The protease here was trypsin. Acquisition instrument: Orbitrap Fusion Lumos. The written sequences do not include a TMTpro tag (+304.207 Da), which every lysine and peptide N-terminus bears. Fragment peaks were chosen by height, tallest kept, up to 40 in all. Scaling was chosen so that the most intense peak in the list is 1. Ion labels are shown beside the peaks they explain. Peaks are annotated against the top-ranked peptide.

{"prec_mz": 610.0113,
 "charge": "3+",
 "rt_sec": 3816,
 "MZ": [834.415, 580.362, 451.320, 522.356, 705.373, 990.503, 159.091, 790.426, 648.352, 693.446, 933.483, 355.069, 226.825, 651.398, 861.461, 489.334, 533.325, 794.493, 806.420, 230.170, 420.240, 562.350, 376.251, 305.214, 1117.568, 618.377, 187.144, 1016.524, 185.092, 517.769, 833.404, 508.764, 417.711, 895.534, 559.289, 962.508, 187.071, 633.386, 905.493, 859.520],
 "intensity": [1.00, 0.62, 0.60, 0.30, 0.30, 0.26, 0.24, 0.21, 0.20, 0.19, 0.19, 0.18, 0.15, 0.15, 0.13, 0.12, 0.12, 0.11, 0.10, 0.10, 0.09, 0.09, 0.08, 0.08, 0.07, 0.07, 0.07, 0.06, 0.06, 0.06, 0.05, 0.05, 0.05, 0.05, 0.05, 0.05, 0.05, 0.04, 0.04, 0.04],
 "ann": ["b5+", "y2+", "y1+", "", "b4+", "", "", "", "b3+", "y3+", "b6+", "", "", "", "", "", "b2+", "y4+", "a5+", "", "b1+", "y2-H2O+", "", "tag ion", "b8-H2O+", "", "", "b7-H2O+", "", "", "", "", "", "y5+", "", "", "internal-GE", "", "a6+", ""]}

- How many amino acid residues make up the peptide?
  11 residues in total.

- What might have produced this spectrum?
  DIDGEVTTLEK (prob. 99%)
Looks chimeric with: ALEGDAEWEAK, charge 3, m/z 609.66; its peaks: 489.334 (b2+), 522.356 (y2+), 618.377 (b3+), 651.398 (y3+), 790.426 (b5+), 861.461 (b6+), 990.503 (b7+)